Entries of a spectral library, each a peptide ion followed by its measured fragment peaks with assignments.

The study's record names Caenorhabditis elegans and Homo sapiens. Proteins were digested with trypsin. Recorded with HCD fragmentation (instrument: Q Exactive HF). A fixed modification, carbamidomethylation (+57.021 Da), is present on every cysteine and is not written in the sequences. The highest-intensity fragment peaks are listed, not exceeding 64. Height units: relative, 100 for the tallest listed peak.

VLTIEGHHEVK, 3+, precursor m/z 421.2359
{88.040, 10}
{100.076, 8}
{101.071, 13}
{102.055, 27} immonium E
{110.072, 38} immonium H
{112.087, 7}
{115.087, 26}
{116.071, 9}
{120.081, 27}
{128.071, 8}
{128.082, 12}
{129.066, 9}
{129.103, 60} y1-H2O
{130.087, 47} y1-NH3
{136.076, 75}
{141.066, 17}
{141.102, 17}
{143.082, 36}
{143.118, 12}
{147.113, 70} y1
{152.071, 9}
{155.082, 9}
{157.134, 14}
{158.092, 15}
{159.077, 24}
{159.114, 8}
{161.092, 7}
{166.062, 11}
{169.098, 20}
{171.150, 7}
{173.093, 7}
{173.128, 10}
{175.119, 49}
{183.149, 10}
{185.165, 60} a2
{186.123, 9}
{187.072, 17}
{187.107, 11}
{187.144, 100}
{189.087, 8}
{195.088, 9}
{197.129, 13}
{201.123, 12}
{213.161, 14} b2
{215.139, 29}
{244.166, 17}
{246.182, 17} y2
{249.160, 22}
{251.149, 14}
{267.109, 9}
{288.203, 16}
{314.686, 7}
{371.157, 8}
{377.219, 18}
{389.167, 13}
{429.746, 7}
{461.189, 8} EGHH internal
{512.284, 14} y4
{563.246, 11}
{564.252, 18}
{590.235, 9}
{706.368, 12} y6
{817.393, 9} y7-H2O
{835.406, 18} y7
Match probability: 0.99

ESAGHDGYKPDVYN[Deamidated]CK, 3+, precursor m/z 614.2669
{128.082, 100}
{129.066, 7}
{129.103, 88} y1-H2O
{130.087, 16} y1-NH3
{136.075, 19} immonium Y
{141.102, 6}
{144.066, 6}
{147.113, 31} y1
{155.081, 6}
{159.076, 5}
{167.093, 6}
{169.097, 6}
{171.076, 13}
{171.113, 5}
{175.119, 20}
{185.093, 8}
{185.129, 7}
{189.087, 8} a2
{195.089, 8}
{197.129, 6}
{199.071, 10} b2-H2O
{199.181, 7}
{201.124, 8}
{213.087, 19}
{217.082, 6} b2
{226.118, 8}
{227.176, 15}
{242.150, 16}
{244.093, 6}
{248.162, 5}
{253.091, 7}
{257.162, 7}
{258.144, 12}
{269.125, 29}
{275.170, 9}
{297.119, 21}
{308.127, 16}
{310.110, 7}
{312.155, 10} PDV internal
{342.203, 10}
{366.142, 9}
{388.254, 15}
{412.184, 11}
{416.262, 7}
{422.169, 13} y3
{436.194, 9}
{448.695, 27} y7++
{464.188, 6} b5-H2O
{512.737, 8} y8++
{518.562, 6} y13+++
{579.220, 10} b6-H2O
{585.228, 15} y4
{596.344, 13}
{608.258, 9} precursor-H2O+++
{632.310, 23}
{636.238, 17} b7-H2O
{684.303, 20} y5
{731.384, 7}
{771.313, 17}
{799.317, 25} y6
{812.862, 8} y14++
{818.411, 26}
{896.383, 33} y7
{931.493, 7}
Match probability: 0.98

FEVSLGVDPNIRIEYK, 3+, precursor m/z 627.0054
{130.087, 16} y1-NH3
{136.076, 26} immonium Y
{141.102, 7}
{143.118, 7} LG-CO internal
{147.113, 25} y1
{157.097, 12} GV internal
{157.134, 4}
{159.092, 8}
{159.113, 6} VS-CO internal
{169.097, 4} VS-H2O internal
{171.113, 9} LG internal
{173.129, 50} SL-CO internal
{175.119, 9}
{183.113, 7} SL-H2O internal
{183.149, 11}
{185.165, 5}
{186.091, 12}
{187.108, 12} VS internal
{187.144, 8}
{197.129, 5}
{199.180, 6}
{200.139, 13} NI-CO internal
{201.124, 36} SL internal
{211.144, 6}
{212.103, 11} PN internal
{215.139, 7}
{228.134, 10} NI internal
{229.117, 6} EV internal
{249.123, 100} a2
{258.145, 26} SLG internal
{272.124, 13} GVD internal
{272.171, 5}
{277.118, 97} b2
{282.180, 6}
{298.139, 6}
{310.176, 33} y2
{329.218, 8}
{357.214, 8} VSLG internal
{376.186, 6} b3
{385.206, 8} LGVD internal
{445.210, 5} b4-H2O
{472.243, 5}
{481.286, 5} PNIR internal
{508.285, 5} y8-NH3++
{516.796, 58} y8++
{574.310, 10} y9++
{652.355, 24} y11++
{708.410, 7} y5
{708.895, 9} y12++
{723.416, 20} PNIRIE internal
{743.402, 5} y13-H2O++
{752.409, 10} y13++
{868.553, 9}
{886.479, 5}
{904.489, 11}
{913.540, 8}
{935.529, 7} y7
{953.539, 5}
{954.544, 6}
{994.538, 8}
{1015.572, 6}
{1032.583, 76} y8
{1147.614, 20} y9
{1303.695, 15} y11
Match probability: 0.99

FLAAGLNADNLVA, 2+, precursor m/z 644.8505
{110.072, 15}
{120.081, 100} immonium F
{129.103, 12}
{130.087, 10}
{136.076, 24}
{143.118, 10}
{147.113, 17}
{148.063, 32}
{159.092, 7}
{172.072, 8}
{175.119, 11}
{183.113, 7}
{183.149, 7}
{185.129, 9} LA internal
{185.165, 15} LV-CO internal
{186.088, 13} NA internal
{189.124, 58} y2
{200.140, 12} LN-CO internal
{201.124, 10}
{207.113, 12}
{211.144, 8}
{213.160, 8} LV internal
{228.135, 14} LN internal
{230.077, 13} DN internal
{233.165, 91} a2
{235.108, 11}
{242.150, 9} AGL internal
{243.095, 18}
{261.160, 62} b2
{266.092, 9}
{276.135, 8}
{285.155, 15} GLN internal
{301.116, 18} NAD internal
{313.188, 7} LAAG internal
{330.127, 26}
{332.196, 29} b3
{344.197, 7}
{356.194, 12} AGLN internal
{382.210, 7}
{389.220, 8}
{403.236, 9} b4
{414.201, 8} LNAD internal
{415.159, 16} NADN internal
{427.229, 16}
{460.254, 14} b5
{528.241, 16}
{545.345, 12} a6
{573.341, 16} b6
{613.298, 8}
{656.303, 7}
{670.353, 9} b7-NH3
{687.385, 12} b7
{698.347, 11} y7-H2O
{710.317, 7}
{727.339, 9}
{741.393, 7} b8-NH3
{769.384, 7}
{840.415, 10}
{858.508, 8}
{873.445, 12} b9
{970.463, 9} b10-NH3
{987.496, 15} b10
{1005.565, 11}
{1100.573, 8} b11
Match probability: 0.99

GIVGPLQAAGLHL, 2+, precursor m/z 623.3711
{86.097, 51} immonium L/I
{101.072, 7} immonium Q
{110.072, 35} immonium H
{120.081, 12}
{127.087, 18} GP-CO internal
{129.103, 7} VG-CO internal
{136.076, 5}
{143.118, 100} a2
{147.113, 5}
{155.082, 40} GP internal
{157.097, 5} VG internal
{171.113, 93} b2
{183.113, 5}
{183.149, 32} PL-CO internal
{185.165, 4}
{187.144, 7}
{200.139, 6}
{211.144, 17} PL internal
{214.119, 6}
{225.160, 13}
{228.134, 10}
{240.171, 8}
{242.150, 4} LQ internal
{251.150, 10} y2-H2O
{252.172, 4} b3-H2O
{254.150, 8} VGP internal
{268.166, 16} GPL internal
{269.161, 64} y2
{270.183, 15} b3
{285.191, 8}
{299.206, 9} a4
{308.172, 6} GLH internal
{327.203, 10} b4
{339.202, 21} PLQ internal
{339.242, 4}
{346.197, 5}
{379.207, 7} AGLH internal
{382.244, 6} y3
{394.724, 10}
{396.222, 12} GPLQ internal
{422.249, 5}
{423.237, 5}
{439.267, 23} y4
{450.245, 10}
{451.760, 6} y9-NH3++
{460.273, 32} y9++
{467.262, 4}
{488.783, 12} y10++
{510.304, 28} y5
{538.300, 10} PLQAAG internal
{578.305, 7}
{581.341, 44} y6
{651.384, 6}
{691.388, 16}
{692.374, 28} y7-NH3
{708.407, 6}
{709.400, 27} y7
{788.440, 7}
{822.484, 16} y8
{845.463, 12}
{919.536, 24} y9
{958.555, 4}
{976.558, 41} y10
{1075.628, 10} y11
Match probability: 0.99